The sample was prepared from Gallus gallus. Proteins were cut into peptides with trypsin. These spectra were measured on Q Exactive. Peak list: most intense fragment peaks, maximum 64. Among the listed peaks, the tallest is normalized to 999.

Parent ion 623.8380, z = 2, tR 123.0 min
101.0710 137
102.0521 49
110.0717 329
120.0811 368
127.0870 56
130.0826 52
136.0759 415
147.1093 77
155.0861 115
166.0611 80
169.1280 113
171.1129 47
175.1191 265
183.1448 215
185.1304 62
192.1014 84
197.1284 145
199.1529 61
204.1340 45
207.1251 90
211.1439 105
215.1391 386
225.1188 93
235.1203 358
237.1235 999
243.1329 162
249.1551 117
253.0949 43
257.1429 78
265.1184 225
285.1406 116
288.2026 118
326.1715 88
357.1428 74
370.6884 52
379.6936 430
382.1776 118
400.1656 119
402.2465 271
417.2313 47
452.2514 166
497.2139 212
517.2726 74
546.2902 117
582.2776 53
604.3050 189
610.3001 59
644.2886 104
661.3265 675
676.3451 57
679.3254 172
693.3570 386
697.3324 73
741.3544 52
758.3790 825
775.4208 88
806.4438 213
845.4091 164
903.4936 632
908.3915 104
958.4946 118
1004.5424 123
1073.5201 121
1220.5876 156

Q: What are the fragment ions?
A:
175.1191 y1 +R
288.2026 y2 +L
546.2902 y4 +EE
693.3570 y5 +F
806.4438 y6 +L
903.4936 y7 +P
452.2514 y7++
1004.5424 y8 +T
243.1329 b2 +EL
326.1715 b3-H2O
215.1391 a2
120.0811 F immonium

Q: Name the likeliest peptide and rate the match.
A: ELTPLFEELR [0.99]

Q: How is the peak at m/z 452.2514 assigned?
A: Peak at m/z 452.2514, assigned y7++: the last 7 residues (PLFEELR), charge 2+.

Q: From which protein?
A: Ragulator complex protein LAMTOR3 (LAMTOR3, Q5ZIP2), residues 109 to 118.

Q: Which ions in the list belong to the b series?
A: b2.